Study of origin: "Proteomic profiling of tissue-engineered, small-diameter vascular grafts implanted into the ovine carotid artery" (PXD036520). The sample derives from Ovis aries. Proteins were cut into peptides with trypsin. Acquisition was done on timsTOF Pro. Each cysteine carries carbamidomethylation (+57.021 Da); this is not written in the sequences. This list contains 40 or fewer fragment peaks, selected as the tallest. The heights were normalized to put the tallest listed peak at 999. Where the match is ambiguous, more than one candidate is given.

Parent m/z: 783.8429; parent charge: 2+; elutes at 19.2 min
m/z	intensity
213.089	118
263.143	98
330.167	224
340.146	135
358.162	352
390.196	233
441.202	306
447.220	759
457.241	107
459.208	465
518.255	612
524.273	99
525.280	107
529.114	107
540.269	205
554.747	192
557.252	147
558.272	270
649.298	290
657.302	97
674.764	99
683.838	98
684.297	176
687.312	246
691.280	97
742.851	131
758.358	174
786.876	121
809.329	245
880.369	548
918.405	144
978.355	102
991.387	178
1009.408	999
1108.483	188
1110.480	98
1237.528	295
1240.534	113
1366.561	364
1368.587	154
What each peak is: 390.196 y(3) +QDK, 447.220 y(4) +G, 518.255 y(5) +A, 649.298 y(6) +M, 809.329 y(7) +C, 880.369 y(8) +A, 1009.408 y(9) +E, 1108.483 y(10) +V, 554.747 y(10)^2, 1237.528 y(11) +E, 1366.561 y(12) +E, 330.167 b(3) +TVE, 459.208 b(4) +E, 558.272 b(5) +V, 687.312 b(6) +E, 758.358 b(7) +A, 918.405 b(8) +C, 991.387 y(9)-H2O, 441.202 b(4)-H2O, 540.269 b(5)-H2O, 358.162 int. VEE
Putative IDs:
1) TVEEVEACMAGQDK (0.99)
Modified residues: only the fixed ones
Chemical formula: C62H103N17O26S2
Precursor error: +0.7 ppm
Intensity explained: 77%
Order taken from the database: T1-V2, Q12-K14